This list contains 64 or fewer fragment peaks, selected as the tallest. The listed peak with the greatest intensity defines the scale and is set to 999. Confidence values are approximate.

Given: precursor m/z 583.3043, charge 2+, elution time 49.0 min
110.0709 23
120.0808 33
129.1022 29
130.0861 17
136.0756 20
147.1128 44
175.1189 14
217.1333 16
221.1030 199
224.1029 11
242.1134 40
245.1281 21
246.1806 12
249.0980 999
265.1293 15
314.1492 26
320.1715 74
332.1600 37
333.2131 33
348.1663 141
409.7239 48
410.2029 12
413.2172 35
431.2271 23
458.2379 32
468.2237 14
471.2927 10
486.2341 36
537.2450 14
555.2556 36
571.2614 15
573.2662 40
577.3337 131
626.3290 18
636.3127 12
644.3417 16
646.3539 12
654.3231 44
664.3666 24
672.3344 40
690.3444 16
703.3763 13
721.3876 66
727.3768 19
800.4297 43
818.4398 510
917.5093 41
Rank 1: (-17.03)-QHVPGSPFSVK
Probability correct: 99%
Elemental formula: C54H80N14O15; Mass error: +1.1 ppm; Precursor neutral mass: 1164.594 Da
Peak identities:
110.0709 23 immonium H
120.0808 33 immonium F
129.1022 29 y1-H2O
130.0861 17 y1-NH3
136.0756 20 ?
147.1128 44 y1
175.1189 14 ?
217.1333 16 internal PF-CO
221.1030 199 a2
224.1029 11 internal PGS-H2O
242.1134 40 internal PGS
245.1281 21 internal PF
246.1806 12 y2
249.0980 999 b2
265.1293 15 ?
314.1492 26 internal SPF-H2O
320.1715 74 a3
332.1600 37 internal SPF
333.2131 33 y3
348.1663 141 b3
409.7239 48 y8++
410.2029 12 ?
413.2172 35 ?
431.2271 23 internal PFSV
458.2379 32 ?
468.2237 14 ?
471.2927 10 ?
486.2341 36 internal PGSPF
537.2450 14 ?
555.2556 36 ?
571.2614 15 b6-H2O
573.2662 40 internal PGSPFS
577.3337 131 y5
626.3290 18 ?
636.3127 12 ?
644.3417 16 ?
646.3539 12 y6-H2O
654.3231 44 ?
664.3666 24 y6
672.3344 40 ?
690.3444 16 ?
703.3763 13 y7-H2O
721.3876 66 y7
727.3768 19 ?
800.4297 43 y8-H2O
818.4398 510 y8
917.5093 41 y9

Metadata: The biological material was derived from Homo sapiens. The sample: clinical group: histologically normal; time: adult; material: colon; extract: basic reversed-phase peptide fractionation; method: basic reversed-phase fractionation, LTQ Orbitrap Elite; fraction: 13. Dissociation method: HCD.